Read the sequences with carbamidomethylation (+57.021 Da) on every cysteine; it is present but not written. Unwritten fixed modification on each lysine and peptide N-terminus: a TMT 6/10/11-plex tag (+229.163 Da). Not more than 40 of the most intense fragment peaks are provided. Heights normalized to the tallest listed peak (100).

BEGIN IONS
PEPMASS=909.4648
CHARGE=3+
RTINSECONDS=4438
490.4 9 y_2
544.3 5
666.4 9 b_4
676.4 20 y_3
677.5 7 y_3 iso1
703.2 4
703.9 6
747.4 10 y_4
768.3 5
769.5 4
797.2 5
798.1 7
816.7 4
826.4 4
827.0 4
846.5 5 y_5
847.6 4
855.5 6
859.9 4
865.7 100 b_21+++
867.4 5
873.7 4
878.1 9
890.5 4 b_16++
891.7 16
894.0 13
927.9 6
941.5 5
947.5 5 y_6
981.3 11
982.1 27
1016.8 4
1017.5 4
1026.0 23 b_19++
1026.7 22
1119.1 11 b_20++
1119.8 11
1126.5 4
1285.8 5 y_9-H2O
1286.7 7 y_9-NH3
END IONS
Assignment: YDSAPATDGSGTALGWTVAWKN 90%
Chemical formula: C117[13C]8H186N28[15N]2O38
Precursor error: -1.0 ppm
Share of listed intensity explained: 51%
From protein: Streptavidin (P22629)
Residues: 84-105
Order taken from the database: Y1-A4, P5-W16

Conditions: Species: Mus musculus. Conditions of this sample: strain: embryonic stem cells; material: cells; extract: CAPTURE2.0 biotin pull-down (biotinylated dCas9 with MIR-targeting sgRNAs). Protease used: trypsin. Peptides were fragmented with CID and the spectra were recorded on Orbitrap Eclipse. Fragment tolerance: 0.5 m/z.